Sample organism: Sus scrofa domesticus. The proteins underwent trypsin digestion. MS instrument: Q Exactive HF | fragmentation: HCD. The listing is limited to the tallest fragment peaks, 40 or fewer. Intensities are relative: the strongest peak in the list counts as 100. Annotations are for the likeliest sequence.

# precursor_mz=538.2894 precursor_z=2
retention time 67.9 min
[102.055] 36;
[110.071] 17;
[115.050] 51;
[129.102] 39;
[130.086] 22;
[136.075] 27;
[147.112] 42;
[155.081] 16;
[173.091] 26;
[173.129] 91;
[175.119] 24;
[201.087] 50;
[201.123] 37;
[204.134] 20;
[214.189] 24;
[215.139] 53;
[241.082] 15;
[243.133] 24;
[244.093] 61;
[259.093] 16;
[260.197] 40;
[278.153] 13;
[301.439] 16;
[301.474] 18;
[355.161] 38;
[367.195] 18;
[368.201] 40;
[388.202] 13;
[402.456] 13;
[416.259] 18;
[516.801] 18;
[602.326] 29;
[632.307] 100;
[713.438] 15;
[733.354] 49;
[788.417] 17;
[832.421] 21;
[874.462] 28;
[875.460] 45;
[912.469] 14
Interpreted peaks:
mz,ion
173.129,a2
175.119,y1
201.123,b2
416.259,y3
602.326,y5
788.417,y7
875.460,y8
Best candidate: SLSSVADLQR
Confidence in the match: very high
Runners-up: none in contention
Modifications: none
Bonds covered: 5 of 9
Precursor neutral mass: 1074.564 Da